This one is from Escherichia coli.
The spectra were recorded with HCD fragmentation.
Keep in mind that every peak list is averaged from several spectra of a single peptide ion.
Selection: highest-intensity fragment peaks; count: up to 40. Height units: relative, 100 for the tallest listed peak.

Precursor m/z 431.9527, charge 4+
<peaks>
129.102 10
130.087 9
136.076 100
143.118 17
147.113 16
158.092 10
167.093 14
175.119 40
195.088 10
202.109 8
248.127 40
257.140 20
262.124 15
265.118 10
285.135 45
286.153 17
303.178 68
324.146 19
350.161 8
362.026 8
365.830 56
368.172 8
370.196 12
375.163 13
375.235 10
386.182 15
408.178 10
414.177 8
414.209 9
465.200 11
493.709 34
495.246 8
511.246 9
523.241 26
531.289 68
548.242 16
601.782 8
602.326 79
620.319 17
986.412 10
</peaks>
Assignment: HFTHYENGHAVEQR 0.99
Chemical formula: C75H105N25O23
Matched intensity: 72%
Cleavages seen: 10 of 13
Residues the ladder does not order: H1-F2, Y5-E6, V11-E12
Ions assigned: 175.119 [y1]; 303.178 [y2]; 531.289 [y4]; 602.326 [y5]; 370.196 [y6++]; 601.782 [y10++]; 285.135 [b2]; 386.182 [b3]; 523.241 [b4]; 262.124 [b4++]; 408.178 [b6++]; 465.200 [b7++]; 986.412 [b8]; 493.709 [b8++]; 375.163 [b9+++]; 158.092 [y1-NH3]; 286.153 [y2-NH3]; 414.209 [y3-H2O]; 511.246 [y9-H2O++]; 368.172 [b3-H2O]; 257.140 [a2]; 495.246 [a4]; 167.093 [internal-GH-CO]; 195.088 [internal-GH]; 136.076 [immonium Y]